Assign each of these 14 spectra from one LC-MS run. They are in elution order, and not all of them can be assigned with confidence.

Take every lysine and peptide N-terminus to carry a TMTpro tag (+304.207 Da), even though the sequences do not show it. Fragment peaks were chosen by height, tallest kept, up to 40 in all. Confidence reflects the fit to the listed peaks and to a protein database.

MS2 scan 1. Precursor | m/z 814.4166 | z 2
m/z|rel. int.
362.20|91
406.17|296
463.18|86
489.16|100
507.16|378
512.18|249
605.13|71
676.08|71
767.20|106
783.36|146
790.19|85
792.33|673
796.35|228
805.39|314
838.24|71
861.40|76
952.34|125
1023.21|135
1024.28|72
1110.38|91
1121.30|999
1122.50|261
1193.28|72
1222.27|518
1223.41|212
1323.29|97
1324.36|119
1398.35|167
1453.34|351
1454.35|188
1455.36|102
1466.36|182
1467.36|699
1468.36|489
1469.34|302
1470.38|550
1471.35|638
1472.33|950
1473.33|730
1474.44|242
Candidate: TTPM(+31.99)ANASTIER
Confidence: 0.90
Bond coverage: 9 of 11; Order not shown by the fragments: P3-M4, T9-I10
Fragment annotation:
ion	m/z
b1	406.17
b2-H2O	489.16
b2	507.16
y5	605.13
y6	676.08
b4	767.20
y7	790.19
precursor-H2O++	805.39
b5	838.24
y8	861.40
b6	952.34
b7	1023.21
b8	1110.38
y10	1121.30
y10 M+1	1122.50
b9-H2O	1193.28
y11	1222.27
y11 M+1	1223.41
b10	1324.36
b11	1453.34
b11 M+1	1454.35

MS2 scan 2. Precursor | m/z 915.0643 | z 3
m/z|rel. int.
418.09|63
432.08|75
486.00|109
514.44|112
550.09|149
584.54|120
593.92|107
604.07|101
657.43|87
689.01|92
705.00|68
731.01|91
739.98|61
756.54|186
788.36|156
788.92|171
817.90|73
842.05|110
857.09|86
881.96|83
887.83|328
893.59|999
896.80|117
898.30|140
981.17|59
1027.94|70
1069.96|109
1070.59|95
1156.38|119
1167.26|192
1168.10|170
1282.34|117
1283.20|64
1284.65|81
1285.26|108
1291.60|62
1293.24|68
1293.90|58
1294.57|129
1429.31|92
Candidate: IGETHEGASQM(+15.99)DWM(+31.99)EQEQER
Confidence: 0.60
Other contenders: IGETHEGASQM(+15.99)DW(+31.99)MEQEQER - 0.30
Fragment annotation for the leading candidate:
ion	m/z
b1	418.09
y3	432.08
b6++	486.00
b7++	514.44
b8++	550.09
b9++	593.92
b3	604.07
b10++	657.43
y5	689.01
b4	705.00
b11++	731.01
b12++	788.92
y6	817.90
b5	842.05
b13++	881.96
y7	981.17
b15++	1027.94
y17++	1070.59
b17++	1156.38
y8	1167.26
y8 M+1	1168.10
y9	1282.34
y9 M+1	1283.20
b19++	1285.26
y10	1429.31

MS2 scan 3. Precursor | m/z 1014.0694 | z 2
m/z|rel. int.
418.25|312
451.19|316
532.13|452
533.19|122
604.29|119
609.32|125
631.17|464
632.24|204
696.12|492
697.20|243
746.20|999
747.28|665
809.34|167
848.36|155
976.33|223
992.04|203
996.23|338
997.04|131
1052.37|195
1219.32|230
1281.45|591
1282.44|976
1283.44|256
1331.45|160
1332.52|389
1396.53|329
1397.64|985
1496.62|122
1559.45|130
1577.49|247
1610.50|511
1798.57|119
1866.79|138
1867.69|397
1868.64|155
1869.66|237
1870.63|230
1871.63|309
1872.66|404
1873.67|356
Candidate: INVN(+0.98)TENQISSAK
Confidence: 0.90
Other contenders: IN(+0.98)VNTENQISSAK - 0.05
Bond coverage: 9 of 12; Order not shown by the fragments: T5-E6, N7-Q8, S11-A12
Fragment annotation for the leading candidate:
ion	m/z
b1	418.25
y1	451.19
b2	532.13
b2 M+1	533.19
y3	609.32
b3	631.17
b3 M+1	632.24
y4	696.12
y4 M+1	697.20
b4	746.20
y5	809.34
b6	976.33
y9	1281.45
b9	1331.45
y10	1396.53
b12-NH3	1559.45

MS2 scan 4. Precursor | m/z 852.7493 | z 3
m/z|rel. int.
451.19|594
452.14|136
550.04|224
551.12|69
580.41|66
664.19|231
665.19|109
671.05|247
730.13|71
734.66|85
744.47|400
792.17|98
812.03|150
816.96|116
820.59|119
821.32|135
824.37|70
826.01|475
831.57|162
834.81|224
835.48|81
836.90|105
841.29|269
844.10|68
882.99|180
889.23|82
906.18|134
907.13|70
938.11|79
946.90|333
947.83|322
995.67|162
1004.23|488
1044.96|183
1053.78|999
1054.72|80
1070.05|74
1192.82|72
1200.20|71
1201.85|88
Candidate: HEDDFTQM(+31.99)FYNQNVK
Confidence: 0.85
Bond coverage: 7 of 14; Order not shown by the fragments: H1-M8
Fragment annotation:
ion	m/z
y1	451.19
y1 M+1	452.14
y2	550.04
y2 M+1	551.12
y3	664.19
y3 M+1	665.19
b8++	671.05
b9++	744.47
y4	792.17
b10++	826.01
b11++	882.99
y5-NH3	889.23
y5	906.18
y5 M+1	907.13
b12++	946.90
b13++	1004.23
b14++	1053.78

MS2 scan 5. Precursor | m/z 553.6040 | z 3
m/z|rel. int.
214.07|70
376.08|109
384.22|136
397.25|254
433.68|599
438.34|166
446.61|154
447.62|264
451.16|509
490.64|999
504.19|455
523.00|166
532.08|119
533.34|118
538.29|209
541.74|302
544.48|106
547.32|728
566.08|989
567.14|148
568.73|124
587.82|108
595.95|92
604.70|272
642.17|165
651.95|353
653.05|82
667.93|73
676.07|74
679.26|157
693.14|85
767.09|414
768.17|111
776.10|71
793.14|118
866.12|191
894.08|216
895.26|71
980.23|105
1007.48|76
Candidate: LEEW(+31.99)IEM(+15.99)SNR
Confidence: 0.40
Fragment annotation:
ion	m/z
y3	376.08
b4++	447.62
b5++	504.19
y4	523.00
b6++	568.73
b7++	642.17
y5	651.95
y5 M+1	653.05
b3	676.07
b4	894.08
b4 M+1	895.26
b5	1007.48

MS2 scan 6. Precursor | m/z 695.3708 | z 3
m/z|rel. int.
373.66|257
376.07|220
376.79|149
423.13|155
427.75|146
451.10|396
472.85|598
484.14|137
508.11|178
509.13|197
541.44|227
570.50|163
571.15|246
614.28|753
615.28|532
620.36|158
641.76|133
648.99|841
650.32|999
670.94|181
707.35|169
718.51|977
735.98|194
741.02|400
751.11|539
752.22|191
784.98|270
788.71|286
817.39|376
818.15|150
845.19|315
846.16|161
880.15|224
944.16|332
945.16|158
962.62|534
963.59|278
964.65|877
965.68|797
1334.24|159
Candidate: DNDPVVFLEHM(+31.99)K
Confidence: 0.90
Bond coverage: 8 of 11; Order not shown by the fragments: D1-D3, F7-L8
Fragment annotation:
ion	m/z
b4++	373.66
y3++	376.07
b5++	423.13
y1	451.10
b6++	472.85
y6++	571.15
y2	614.28
y7++	620.36
b3	648.99
y9++	718.51
b10++	735.98
y3	751.11
y3 M+1	752.22
b11++	817.39
b5	845.19
b5 M+1	846.16
y4	880.15
b6	944.16
b6 M+1	945.16

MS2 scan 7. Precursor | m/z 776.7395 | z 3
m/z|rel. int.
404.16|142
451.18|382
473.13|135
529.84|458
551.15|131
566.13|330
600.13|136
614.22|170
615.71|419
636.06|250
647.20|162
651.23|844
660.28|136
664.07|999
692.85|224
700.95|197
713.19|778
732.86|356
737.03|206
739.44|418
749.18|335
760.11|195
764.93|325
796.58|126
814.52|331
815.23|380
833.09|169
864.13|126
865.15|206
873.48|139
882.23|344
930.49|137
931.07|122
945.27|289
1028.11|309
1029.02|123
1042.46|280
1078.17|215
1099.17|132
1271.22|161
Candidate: QTLLGQINGAYQSEQFAR
Confidence: 0.80
Fragment annotation:
ion	m/z
b6++	473.13
b9++	615.71
y11++	636.06
b3	647.20
b10++	651.23
b11++	732.86
y6	737.03
b4	760.11
b12++	796.58
y7	865.15
b6	945.27
y8	1028.11
y8 M+1	1029.02
y9	1099.17

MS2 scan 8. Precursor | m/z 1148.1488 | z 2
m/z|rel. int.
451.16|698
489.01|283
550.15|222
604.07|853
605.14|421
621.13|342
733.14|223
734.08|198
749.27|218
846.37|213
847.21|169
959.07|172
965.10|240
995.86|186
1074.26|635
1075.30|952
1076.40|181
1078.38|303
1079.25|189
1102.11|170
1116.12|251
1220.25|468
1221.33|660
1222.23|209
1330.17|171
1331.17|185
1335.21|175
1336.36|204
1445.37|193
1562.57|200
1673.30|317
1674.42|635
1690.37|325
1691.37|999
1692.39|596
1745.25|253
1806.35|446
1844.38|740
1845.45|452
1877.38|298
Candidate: LAN(+0.98)EILDAANNTGAAVK selected as M+1
Confidence: 0.90
Bond coverage: 10 of 16; Order not shown by the fragments: L1-A2, L6-D7, N10-T12, G13-A14
Fragment annotation:
ion	m/z
y1	451.16
b2	489.01
y2	550.15
b3	604.07
b3 M+1	605.14
y3	621.13
b4	733.14
y5	749.27
b5	846.37
b7	1074.26
y8	1078.38
y8 M+1	1079.25
y10	1220.25

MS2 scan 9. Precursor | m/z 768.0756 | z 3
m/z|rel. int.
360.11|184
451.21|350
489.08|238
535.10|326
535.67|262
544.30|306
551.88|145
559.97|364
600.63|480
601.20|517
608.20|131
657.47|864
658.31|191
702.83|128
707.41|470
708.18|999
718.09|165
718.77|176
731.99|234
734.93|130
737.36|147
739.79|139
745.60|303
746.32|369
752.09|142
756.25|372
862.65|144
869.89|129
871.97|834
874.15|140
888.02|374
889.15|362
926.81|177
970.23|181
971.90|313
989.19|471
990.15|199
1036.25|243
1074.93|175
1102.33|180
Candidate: DLPDGATIILTN(+0.98)NVAEQGR
Confidence: 0.60
Other contenders: DLPDGATIILTNN(+0.98)VAEQGR - 0.25
Fragment annotation for the leading candidate:
ion	m/z
y3	360.11
y4	489.08
y10++	551.88
y5	559.97
b9++	601.20
y11++	608.20
b10++	657.47
b11++	708.18
b12-H2O++ or y7-NH3	756.25
b14++	871.97
y8	888.02
b16++	971.90
y9	989.19
y9 M+1	990.15
b17++	1036.25
y10	1102.33

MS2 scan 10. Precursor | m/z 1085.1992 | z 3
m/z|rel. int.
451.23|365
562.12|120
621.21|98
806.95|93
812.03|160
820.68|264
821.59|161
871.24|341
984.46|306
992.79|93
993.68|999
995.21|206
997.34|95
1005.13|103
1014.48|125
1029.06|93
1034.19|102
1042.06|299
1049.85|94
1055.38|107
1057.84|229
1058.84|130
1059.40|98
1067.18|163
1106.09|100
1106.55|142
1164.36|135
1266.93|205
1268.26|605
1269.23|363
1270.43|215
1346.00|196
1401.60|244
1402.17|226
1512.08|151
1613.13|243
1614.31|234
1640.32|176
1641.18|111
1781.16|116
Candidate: SAVSYDDPEPFTPAW(+31.99)QEQM(+15.99)TGIK
Confidence: 0.65
Fragment annotation:
ion	m/z
y1	451.23
b3	562.12
y3	621.21
b12++	806.95
b5	812.03
y11++	820.68
y12++	871.24
y14-H2O++	984.46
y14++	993.68
y6	997.34
b7	1042.06
b16-H2O++	1055.38
y15++	1057.84
y16++	1106.55
y17++	1164.36
b19++	1266.93
b9	1268.26
b9 M+1	1269.23
b22++	1402.17

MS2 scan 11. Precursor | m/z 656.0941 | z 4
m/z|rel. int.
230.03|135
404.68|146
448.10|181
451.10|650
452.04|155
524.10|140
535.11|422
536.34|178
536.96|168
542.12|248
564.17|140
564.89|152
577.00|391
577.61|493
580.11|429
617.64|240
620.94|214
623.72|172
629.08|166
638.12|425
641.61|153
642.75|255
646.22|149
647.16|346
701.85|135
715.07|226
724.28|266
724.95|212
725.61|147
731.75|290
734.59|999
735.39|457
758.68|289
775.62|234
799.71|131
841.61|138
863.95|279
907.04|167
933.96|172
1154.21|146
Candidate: GILGYSEEPLVSGDYN(+0.98)GNK
Confidence: 0.55
Other contenders: GILGYSEEPLVSGDYNGN(+0.98)K - 0.30
Fragment annotation for the leading candidate:
ion	m/z
y1 or y5++	451.10
y7++	536.96
y9-H2O++	620.94
b11++	731.75
y11++	734.59
b12++	775.62
y12++	799.71
y13++	863.95
b15-H2O++	933.96

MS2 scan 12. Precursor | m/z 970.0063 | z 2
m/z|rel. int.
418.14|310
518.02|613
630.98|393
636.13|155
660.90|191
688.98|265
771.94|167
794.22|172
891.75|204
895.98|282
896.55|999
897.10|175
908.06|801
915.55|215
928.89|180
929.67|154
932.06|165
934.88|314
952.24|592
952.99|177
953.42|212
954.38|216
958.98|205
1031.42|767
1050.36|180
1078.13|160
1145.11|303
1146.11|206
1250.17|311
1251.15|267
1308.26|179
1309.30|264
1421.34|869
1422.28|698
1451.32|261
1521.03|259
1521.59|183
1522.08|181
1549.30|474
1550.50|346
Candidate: IATVGDAVNYIQNQQ(+0.98)
Confidence: 0.40
Other contenders: IATVGDAVNYIQ(+0.98)NQQ - 0.30; IATVGDAVNYIQNQ(+0.98)Q - 0.15; IATVGDAVNYIQN(+0.98)QQ - 0.15
Fragment annotation for the leading candidate:
ion	m/z
b1	418.14
y4	518.02
y5	630.98
b4	688.98
y6	794.22
y7	908.06
b7	932.06
b8	1031.42
y9	1078.13
y11	1250.17
y11 M+1	1251.15
b10	1308.26
b11	1421.34
b11 M+1	1422.28
y14	1521.59

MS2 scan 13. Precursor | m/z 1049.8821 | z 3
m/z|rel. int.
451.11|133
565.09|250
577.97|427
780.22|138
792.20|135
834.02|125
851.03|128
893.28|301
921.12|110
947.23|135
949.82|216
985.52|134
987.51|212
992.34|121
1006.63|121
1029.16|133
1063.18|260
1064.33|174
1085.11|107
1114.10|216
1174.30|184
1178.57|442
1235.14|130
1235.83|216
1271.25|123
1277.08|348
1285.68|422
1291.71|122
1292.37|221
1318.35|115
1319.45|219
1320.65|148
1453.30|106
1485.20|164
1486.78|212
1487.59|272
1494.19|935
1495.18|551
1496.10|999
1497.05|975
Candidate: SADQQLQVTATTSQIADAAENIGGK with a sodium ion in place of a proton (+21.982 Da) (unlocalised)
Confidence: 0.90
Fragment annotation:
ion	m/z
y1	451.11
y3	565.09
b3	577.97
y5	792.20
b5	834.02
y14++	851.03
y6	921.12
b6	947.23
y17++	987.51
y7	992.34
y8	1063.18
y8 M+1	1064.33
b19++	1114.10
b8	1174.30
b20++	1178.57
b21++	1235.83
y10	1271.25
y22++	1285.68
b22++	1292.37
a10	1318.35

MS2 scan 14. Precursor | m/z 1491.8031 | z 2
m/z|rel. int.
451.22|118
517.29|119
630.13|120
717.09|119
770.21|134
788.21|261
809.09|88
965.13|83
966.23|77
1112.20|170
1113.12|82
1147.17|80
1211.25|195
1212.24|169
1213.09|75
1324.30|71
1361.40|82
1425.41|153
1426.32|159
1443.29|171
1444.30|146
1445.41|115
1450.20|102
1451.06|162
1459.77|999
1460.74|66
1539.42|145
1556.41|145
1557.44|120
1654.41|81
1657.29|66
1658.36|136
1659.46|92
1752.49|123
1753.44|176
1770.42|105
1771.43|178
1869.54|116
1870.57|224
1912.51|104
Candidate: VIISAPANEEDITIVM(+15.99)GVNEDK selected as M+1
Confidence: 0.98
Bond coverage: 12 of 21; Order not shown by the fragments: V1-I2, P6-D11, G17-V18, N19-D21
Fragment annotation:
ion	m/z
y1	451.22
b2	517.29
b3	630.13
b4	717.09
b5-H2O	770.21
b5	788.21
y4	809.09
y6	965.13
y7	1112.20
y7 M+1	1113.12
y8	1211.25
y8 M+1	1212.24
y9	1324.30
y10	1425.41
b11-NH3	1426.32
b11	1443.29
b11 M+1	1444.30
b12-NH3	1539.42
b12	1556.41
b12 M+1	1557.44
b14-H2O	1752.49

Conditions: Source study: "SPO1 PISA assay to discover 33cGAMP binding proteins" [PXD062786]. The sample comes from Bacillus phage SPO1. Digestion protease: trypsin. Recorded with CID fragmentation (instrument: Orbitrap Eclipse). Fragments were measured at unit resolution, so match them within 0.5 m/z.